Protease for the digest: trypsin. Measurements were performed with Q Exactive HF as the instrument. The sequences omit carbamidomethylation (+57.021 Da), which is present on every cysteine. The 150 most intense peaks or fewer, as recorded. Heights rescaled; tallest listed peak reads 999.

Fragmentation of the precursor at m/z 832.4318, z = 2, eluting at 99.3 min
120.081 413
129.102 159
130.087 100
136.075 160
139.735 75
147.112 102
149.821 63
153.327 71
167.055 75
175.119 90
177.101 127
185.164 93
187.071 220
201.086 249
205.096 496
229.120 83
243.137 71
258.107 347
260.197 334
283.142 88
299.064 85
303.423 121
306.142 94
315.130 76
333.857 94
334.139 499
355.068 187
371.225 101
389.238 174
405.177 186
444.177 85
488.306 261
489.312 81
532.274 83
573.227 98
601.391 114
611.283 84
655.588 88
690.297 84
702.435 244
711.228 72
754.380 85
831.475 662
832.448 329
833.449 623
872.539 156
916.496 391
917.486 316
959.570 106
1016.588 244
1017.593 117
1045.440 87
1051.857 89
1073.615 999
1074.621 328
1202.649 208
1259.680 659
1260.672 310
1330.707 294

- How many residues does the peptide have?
  Number of residues: 17.

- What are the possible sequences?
  FGEAGEGGSGITIVELK
Probability correct: 99%

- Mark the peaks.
  m/z 120.081: Imm-F
m/z 129.102: y1-H2O+
m/z 130.087: y1-NH3+
m/z 147.112: y1+
m/z 177.101: a2+
m/z 187.071: GE internal
m/z 201.086: EA internal
m/z 205.096: b2+
m/z 258.107: GEA internal
m/z 260.197: y2+
m/z 306.142: a3+
m/z 315.130: GEAG internal
m/z 334.139: b3+
m/z 371.225: y3-H2O+
m/z 389.238: y3+
m/z 405.177: b4+
m/z 488.306: y4+
m/z 489.312: y4+ isotope
m/z 573.227: b6-H2O+
m/z 601.391: y5+
m/z 702.435: y6+
m/z 872.539: y8+
m/z 959.570: y9+
m/z 1016.588: y10+
m/z 1017.593: y10+ isotope
m/z 1045.440: b12-H2O+
m/z 1073.615: y11+
m/z 1074.621: y11+ isotope
m/z 1202.649: y12+
m/z 1259.680: y13+
m/z 1330.707: y14+

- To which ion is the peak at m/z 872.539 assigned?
  The peak at m/z 872.539 is the ion y8+, which here means the last 8 residues (GITIVELK), charge 1+.

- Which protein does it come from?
  Endonuclease MutS2 (mutS2, A0ABM5LZK9), residues 769 to 785.

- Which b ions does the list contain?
  b2, b3 and b4.

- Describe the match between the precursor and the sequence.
  +1.6 ppm, based on a calculated m/z of 832.4305.